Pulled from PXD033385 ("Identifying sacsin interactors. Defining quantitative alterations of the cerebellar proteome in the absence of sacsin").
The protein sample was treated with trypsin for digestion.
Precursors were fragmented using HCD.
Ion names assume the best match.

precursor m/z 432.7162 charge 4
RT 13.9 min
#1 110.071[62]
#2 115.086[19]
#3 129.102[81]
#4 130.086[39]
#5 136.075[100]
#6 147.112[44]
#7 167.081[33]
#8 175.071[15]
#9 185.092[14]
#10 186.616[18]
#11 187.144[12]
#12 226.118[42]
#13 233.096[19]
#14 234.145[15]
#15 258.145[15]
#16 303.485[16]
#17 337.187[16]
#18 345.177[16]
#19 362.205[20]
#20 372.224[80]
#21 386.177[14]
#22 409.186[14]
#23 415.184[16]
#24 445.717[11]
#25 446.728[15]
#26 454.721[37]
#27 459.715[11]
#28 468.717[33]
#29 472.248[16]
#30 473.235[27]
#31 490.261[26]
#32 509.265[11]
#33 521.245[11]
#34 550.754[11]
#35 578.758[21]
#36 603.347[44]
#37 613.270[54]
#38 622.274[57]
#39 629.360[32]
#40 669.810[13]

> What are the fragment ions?
ion	m/z
y1	147.112
y3	372.224
y3++	186.616
y6	629.360
y13+++	509.265
b8++	468.717
b10++	578.758
b10+++	386.177
b11++	622.274
b11+++	415.184
y1-H2O	129.102
y1-NH3	130.086
y2-NH3	258.145
b8-H2O++	459.715
b11-H2O++	613.270
b12-H2O++	669.810
a2	175.071
int PQ	226.118
immonium H	110.071
immonium Y	136.075

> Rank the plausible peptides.
DSHTRTTHYGSLPQK
Confidence in the match: 0.99

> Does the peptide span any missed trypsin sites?
The number of missed sites is 1: after R5.